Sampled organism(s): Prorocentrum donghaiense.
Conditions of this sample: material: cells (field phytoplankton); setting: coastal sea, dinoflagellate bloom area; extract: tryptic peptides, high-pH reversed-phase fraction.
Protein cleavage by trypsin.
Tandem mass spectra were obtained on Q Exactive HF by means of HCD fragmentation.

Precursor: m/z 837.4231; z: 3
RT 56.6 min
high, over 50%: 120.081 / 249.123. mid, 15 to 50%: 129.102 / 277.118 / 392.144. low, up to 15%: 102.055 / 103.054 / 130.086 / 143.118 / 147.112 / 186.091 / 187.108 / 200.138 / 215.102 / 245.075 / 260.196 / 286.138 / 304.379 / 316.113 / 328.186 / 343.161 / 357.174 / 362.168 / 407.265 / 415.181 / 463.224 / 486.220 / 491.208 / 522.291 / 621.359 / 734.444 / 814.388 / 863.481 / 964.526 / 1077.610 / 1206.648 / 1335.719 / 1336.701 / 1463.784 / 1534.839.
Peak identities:
147.11 y1+
260.20 y2+
407.27 y3+
522.29 y4+
621.36 y5+
734.44 y6+
863.48 y7+
964.53 y8+
1077.61 y9+
1206.65 y10+
1335.72 y11+
1463.78 y12+
1534.84 y13+
277.12 b2+
392.14 b3+
491.21 b4+
129.10 y1-H2O+
130.09 y1-NH3+
249.12 a2+
187.11 internal DV-CO
200.14 internal AK
215.10 internal DV
245.08 internal ED
286.14 internal DVA
316.11 internal DEA
328.19 internal IVD
343.16 internal DVAG
357.17 internal AGID
362.17 internal VDF
415.18 internal EDVA
102.06 imm E
120.08 imm F
Proposed sequence: FEDVAGIDEAKEELTEIVDFLK
Certainty: 99%
Next best: n/a
Mods: none
Formula: C113H176N24O40
Theoretical neutral mass: 2509.2476 Da
Precursor mass error: -0.0 ppm
Order not shown by the fragments: F1-E2, A5-E9